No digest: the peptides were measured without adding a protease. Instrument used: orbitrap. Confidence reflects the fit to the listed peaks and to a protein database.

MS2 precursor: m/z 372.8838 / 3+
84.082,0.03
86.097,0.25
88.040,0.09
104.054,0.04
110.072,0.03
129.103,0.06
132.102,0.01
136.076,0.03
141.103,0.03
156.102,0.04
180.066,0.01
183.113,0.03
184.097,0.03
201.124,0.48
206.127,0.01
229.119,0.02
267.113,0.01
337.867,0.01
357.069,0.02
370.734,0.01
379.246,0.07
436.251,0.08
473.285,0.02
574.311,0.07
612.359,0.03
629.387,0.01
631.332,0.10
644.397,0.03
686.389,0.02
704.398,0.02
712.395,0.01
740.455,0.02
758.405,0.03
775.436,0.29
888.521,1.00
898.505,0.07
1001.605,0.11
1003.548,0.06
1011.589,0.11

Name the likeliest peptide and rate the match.
DIMKRNRAI
Conf.: secure

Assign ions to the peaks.
m/z 132.102: y1 +I
m/z 473.285: y4 +NRA
m/z 629.387: y5 +R
m/z 379.246: y6²⁺ +K
m/z 888.521: y7 +M
m/z 1001.605: y8 +I
m/z 229.119: b2 +DI
m/z 758.405: b6
m/z 612.359: y5-NH3
m/z 740.455: y6-NH3
m/z 370.734: y6-NH3²⁺
m/z 436.251: y7-NH3²⁺
m/z 88.040: a1
m/z 201.124: a2
m/z 84.082: imm. K-NH3
m/z 86.097: imm. L/I
m/z 104.054: imm. M